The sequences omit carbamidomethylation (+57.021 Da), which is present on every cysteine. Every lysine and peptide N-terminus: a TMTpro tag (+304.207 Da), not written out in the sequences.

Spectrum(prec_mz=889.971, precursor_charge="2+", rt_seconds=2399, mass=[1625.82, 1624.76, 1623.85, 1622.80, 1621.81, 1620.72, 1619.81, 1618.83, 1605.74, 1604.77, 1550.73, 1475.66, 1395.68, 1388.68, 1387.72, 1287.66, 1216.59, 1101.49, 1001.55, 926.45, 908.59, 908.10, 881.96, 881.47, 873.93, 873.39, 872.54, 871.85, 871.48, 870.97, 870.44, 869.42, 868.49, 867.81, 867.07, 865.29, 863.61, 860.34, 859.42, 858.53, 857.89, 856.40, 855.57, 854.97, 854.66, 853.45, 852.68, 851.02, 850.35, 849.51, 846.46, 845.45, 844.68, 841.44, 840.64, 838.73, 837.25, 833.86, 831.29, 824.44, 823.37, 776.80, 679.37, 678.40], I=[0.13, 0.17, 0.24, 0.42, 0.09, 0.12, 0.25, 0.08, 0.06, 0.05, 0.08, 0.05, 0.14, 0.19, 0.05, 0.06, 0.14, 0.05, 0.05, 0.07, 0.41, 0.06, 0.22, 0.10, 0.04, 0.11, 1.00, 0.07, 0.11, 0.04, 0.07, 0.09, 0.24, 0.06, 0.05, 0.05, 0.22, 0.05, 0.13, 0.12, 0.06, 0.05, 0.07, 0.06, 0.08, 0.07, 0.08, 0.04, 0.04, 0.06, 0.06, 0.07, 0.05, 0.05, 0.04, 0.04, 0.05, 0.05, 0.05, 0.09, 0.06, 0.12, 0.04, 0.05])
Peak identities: 1101.49 y11, 1387.72 y14, 678.40 b4, 1604.77 b14, 868.49 y9-H2O, 869.42 y9-H2O M+1, 1605.74 b14 M+1
Hits:
#1 STANTNNGASTAPLR	30%
#2 EPFVEPSAESRAR	15%
#3 none of these	55%
The evidence is split between these peptides.

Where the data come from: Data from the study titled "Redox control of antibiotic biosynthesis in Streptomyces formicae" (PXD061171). Organism(s): Streptomyces formicae. Sample details: material: whole-cell biomass; medium: SFM agar; time: 5 days growth. The protease used was trypsin. The mass spectrometer used was Orbitrap Eclipse, with CID as the fragmentation method. Fragment m/z values are accurate only to about 0.5.